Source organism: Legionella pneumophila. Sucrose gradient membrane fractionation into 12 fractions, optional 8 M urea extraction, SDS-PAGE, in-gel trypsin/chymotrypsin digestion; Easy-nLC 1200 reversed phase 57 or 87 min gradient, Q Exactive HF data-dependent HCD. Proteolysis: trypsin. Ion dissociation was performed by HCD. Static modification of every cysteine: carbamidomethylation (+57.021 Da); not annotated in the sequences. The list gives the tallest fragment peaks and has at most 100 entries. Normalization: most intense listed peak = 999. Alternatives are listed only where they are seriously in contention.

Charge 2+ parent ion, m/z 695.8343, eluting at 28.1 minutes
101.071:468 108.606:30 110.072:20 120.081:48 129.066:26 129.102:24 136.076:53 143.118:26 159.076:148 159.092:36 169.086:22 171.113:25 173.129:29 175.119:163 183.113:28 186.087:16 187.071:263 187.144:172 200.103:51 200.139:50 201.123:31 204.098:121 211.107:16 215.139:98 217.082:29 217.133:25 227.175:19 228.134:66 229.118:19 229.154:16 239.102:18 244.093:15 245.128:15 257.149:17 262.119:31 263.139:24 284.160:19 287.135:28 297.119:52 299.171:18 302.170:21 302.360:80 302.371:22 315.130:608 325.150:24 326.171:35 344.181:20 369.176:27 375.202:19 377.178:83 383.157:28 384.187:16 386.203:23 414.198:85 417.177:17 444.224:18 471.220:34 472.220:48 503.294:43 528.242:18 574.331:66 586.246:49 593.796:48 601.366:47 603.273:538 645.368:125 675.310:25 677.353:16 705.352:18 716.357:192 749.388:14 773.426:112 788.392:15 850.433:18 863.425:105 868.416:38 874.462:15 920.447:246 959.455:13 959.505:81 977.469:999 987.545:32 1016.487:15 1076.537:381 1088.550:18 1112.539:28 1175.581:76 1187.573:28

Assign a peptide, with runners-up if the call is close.
DAQVGGFLPESDR
Probability correct: 0.99

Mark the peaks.
101.071 is immonium Q, 120.081 is immonium F, 159.076 is a2, 175.119 is y1, 187.071 is b2, 200.103 is internal-AQ, 200.139 is internal-QV-CO, 217.082 is internal-ES, 228.134 is internal-QV, 262.119 is internal-GGF, 287.135 is a3, 297.119 is b3-H2O, 299.171 is internal-AQV, 315.130 is b3, 375.202 is internal-GGFL, 377.178 is y3, 386.203 is a4, 414.198 is b4, 471.220 is b5, 528.242 is b6, 586.246 is y5-NH3, 593.796 is y11-H2O++, 603.273 is y5, 675.310 is b7, 716.357 is y6, 788.392 is b8, 863.425 is y7, 868.416 is b9-NH3, 920.447 is y8, 959.455 is y9-H2O, 977.469 is y9, 1076.537 is y10, 1187.573 is y11-NH3

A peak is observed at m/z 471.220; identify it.
m/z: 471.220 | Ion: b5 | Description: the first 5 residues (DAQVG), charge 1+

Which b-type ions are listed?
b2, b3, b4, b5, b6, b7 and b8.